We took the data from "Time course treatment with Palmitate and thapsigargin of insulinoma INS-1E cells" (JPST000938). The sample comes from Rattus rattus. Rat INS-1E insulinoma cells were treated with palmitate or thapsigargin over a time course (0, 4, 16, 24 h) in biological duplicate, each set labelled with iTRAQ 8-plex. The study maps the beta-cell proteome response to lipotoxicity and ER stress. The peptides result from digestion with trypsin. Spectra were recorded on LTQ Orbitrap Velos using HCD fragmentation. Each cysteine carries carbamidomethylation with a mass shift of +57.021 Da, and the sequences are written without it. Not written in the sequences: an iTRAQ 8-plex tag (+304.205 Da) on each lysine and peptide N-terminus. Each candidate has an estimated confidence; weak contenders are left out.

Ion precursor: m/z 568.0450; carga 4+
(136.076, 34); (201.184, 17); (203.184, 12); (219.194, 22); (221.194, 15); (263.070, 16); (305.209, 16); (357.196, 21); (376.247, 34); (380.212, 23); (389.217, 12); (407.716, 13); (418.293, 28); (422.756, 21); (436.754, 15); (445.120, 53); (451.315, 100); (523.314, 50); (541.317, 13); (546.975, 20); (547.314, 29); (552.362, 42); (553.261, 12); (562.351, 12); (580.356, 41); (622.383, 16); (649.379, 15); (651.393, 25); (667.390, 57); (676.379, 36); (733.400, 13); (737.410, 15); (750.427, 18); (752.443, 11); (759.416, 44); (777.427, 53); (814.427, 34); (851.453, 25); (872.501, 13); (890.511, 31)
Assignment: AFVDNYGVAM[Oxidation]ETAEK
Confidence: 99%
PTMs: oxidation on M10 | Formula: C86[13C]14H157N23[15N]2O32S | Precursor error: -2.1 ppm | Matched intensity: 35% | Backbone bonds with an ion: 9 of 14 | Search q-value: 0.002 | Measured neutral mass: 2268.151 Da | Residues whose order the peaks leave open: Y6-E11
Peak identities:
451.315,y1
580.356,y2
651.393,y3
752.443,y4
376.247,b1
523.314,b2
622.383,b3
737.410,b4
851.453,b5
562.351,y2-H2O
136.076,Y immonium
305.209,whole tag